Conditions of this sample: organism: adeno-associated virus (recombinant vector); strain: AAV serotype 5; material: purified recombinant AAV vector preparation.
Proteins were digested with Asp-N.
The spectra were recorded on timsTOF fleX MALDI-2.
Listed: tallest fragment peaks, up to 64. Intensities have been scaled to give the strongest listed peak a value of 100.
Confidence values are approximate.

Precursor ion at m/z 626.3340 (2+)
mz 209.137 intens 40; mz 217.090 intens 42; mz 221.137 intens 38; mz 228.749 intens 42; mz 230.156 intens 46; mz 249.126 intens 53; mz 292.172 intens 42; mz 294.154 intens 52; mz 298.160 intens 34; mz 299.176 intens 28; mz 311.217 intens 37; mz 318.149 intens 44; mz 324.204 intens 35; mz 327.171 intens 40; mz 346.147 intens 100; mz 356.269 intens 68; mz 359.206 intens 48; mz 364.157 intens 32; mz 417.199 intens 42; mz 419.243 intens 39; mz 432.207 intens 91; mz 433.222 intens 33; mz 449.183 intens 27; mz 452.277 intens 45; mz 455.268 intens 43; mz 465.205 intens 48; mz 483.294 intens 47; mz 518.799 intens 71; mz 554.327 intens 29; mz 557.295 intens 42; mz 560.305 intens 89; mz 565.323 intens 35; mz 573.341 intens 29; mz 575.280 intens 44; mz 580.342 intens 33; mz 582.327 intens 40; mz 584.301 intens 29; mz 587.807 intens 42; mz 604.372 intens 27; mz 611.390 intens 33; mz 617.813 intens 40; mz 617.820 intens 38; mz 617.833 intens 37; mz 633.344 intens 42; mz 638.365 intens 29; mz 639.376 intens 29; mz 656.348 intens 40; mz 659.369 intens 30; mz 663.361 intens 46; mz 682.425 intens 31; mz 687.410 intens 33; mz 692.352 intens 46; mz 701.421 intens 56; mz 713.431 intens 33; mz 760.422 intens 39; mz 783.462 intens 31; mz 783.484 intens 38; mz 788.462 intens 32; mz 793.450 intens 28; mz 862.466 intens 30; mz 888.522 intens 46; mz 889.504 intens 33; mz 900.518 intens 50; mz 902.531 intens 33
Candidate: DTFTKVKPSAAS (45%)
Ions assigned:
mz,ion
364.157,b3
432.207,y5
465.205,b4
560.305,y6
575.280,b5-H2O
617.820,p-NH3++
659.369,y7
692.352,b6
888.522,y9